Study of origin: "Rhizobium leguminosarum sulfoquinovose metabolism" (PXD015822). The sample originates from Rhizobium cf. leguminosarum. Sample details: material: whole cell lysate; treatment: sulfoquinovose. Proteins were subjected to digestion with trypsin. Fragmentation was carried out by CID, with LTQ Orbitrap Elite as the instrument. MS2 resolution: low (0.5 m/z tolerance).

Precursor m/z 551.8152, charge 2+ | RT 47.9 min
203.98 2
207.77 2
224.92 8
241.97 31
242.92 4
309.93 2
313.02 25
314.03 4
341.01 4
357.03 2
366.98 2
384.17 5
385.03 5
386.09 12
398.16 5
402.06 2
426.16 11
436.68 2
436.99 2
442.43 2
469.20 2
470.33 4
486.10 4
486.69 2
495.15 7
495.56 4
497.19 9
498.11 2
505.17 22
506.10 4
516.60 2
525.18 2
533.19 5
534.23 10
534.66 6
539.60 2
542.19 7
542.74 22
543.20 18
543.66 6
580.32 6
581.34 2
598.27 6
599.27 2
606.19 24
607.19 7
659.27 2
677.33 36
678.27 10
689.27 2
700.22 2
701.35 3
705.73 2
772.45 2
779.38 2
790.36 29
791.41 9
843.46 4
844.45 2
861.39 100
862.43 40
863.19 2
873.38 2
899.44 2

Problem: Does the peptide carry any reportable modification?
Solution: No modifications to list.

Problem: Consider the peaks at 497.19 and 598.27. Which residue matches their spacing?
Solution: The peaks are 101.08 apart, matching threonine (T) with residue mass 101.05.

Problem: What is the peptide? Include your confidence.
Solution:
1. IQALATPGFGK (very strong)

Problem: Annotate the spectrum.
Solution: y5 (505.17) | y6 (606.19) | y7 (677.33) | y8 (790.36) | y9 (861.39) | y10++ (495.15) | b2 (241.97) | b3 (313.02) | b4 (426.16) | b5 (497.19) | b6 (598.27) | b9 (899.44) | y9-H2O (843.46) | b2-NH3 (224.92) | b6-H2O (580.32) | a4 (398.16) | parent-H2O++ (542.74) | b5 iso1 (498.11) | y5 iso1 (506.10) | b6-H2O iso1 (581.34) | b6 iso1 (599.27) | y6 iso1 (607.19) | y8 iso1 (791.41) | y9 iso1 (862.43)

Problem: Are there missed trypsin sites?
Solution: No.

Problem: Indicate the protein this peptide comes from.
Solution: Branched-chain-amino-acid aminotransferase (A4U53_35445, A0A179B8V8, Rhizobium leguminosarum), residues 25 to 35 (shared; other genes: 1).

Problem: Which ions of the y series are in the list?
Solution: y5, y6, y7, y8, y9 and y10.